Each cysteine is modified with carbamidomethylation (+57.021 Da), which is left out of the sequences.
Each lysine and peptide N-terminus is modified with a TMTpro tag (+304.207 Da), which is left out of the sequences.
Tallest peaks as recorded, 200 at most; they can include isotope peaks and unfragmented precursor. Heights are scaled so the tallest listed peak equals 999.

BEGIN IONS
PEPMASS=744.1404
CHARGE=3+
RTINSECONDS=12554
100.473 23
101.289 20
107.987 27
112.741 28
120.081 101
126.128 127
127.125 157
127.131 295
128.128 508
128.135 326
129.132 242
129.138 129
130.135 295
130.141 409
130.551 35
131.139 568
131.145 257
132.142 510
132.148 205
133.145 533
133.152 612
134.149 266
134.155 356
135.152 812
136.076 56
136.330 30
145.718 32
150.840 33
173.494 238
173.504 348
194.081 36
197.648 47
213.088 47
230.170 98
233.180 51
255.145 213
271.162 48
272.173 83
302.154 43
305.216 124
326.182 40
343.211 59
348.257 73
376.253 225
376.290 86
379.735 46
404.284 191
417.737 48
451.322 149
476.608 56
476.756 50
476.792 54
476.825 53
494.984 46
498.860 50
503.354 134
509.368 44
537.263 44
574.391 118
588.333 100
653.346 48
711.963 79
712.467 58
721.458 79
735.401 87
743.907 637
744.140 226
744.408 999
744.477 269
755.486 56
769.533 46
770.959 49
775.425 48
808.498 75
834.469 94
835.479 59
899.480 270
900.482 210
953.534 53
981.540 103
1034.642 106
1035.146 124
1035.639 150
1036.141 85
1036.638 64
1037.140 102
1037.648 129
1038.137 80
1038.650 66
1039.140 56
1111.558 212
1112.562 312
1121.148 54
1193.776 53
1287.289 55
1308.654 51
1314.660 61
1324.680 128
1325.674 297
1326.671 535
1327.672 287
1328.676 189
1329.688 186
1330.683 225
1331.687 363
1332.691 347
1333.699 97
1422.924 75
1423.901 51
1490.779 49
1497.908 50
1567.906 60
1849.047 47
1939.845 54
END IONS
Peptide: VVAFSPVTELKK [confident]
PTMs: only the fixed ones; Molecular formula: C86[13C]21H179N17[15N]6O26; Theoretical neutral mass: 2229.3918 Da; Precursor mass error: +3.4 ppm; Cleavages seen: 7 of 11; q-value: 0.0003; Organism: Mus musculus; Observed mass: 2229.399 Da; Stretches of unproven order: P6-E9, L10-K11
Fragment annotation: [(120.081, "imm. F"), (126.128, "tag reporter"), (127.125, "tag reporter"), (127.131, "tag reporter"), (128.128, "tag reporter"), (128.135, "tag reporter"), (129.132, "tag reporter"), (129.138, "tag reporter"), (130.135, "tag reporter"), (130.141, "tag reporter"), (131.139, "tag reporter"), (131.145, "tag reporter"), (132.142, "tag reporter"), (132.148, "tag reporter"), (133.145, "tag reporter"), (133.152, "tag reporter"), (134.149, "tag reporter"), (134.155, "tag reporter"), (135.152, "tag reporter"), (305.216, "cleaved tag"), (376.290, "a1"), (404.284, "b1"), (451.322, "y1"), (498.860, "y3(2+)"), (503.354, "b2"), (574.391, "b3"), (711.963, "y7(2+)"), (712.467, "y7(2+) iso1"), (721.458, "b4"), (744.140, "precursor(3+)"), (744.477, "precursor(3+) iso1"), (755.486, "y8(2+)"), (808.498, "b5"), (1422.924, "y7")]
Likely co-fragmented peptide: APDFVFYAPR, 2+, precursor 743.91. Ions: y2 272.173, y3 343.211, b3 588.333, y5 653.346, b4 735.401, b5 834.469, y7 899.480, b6 981.540, y9 1111.558

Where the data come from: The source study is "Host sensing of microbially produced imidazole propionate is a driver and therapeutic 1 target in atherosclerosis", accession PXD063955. The biological material was derived from Mus musculus. Proteins were digested with trypsin. Instrument = Orbitrap Fusion; fragmentation = HCD.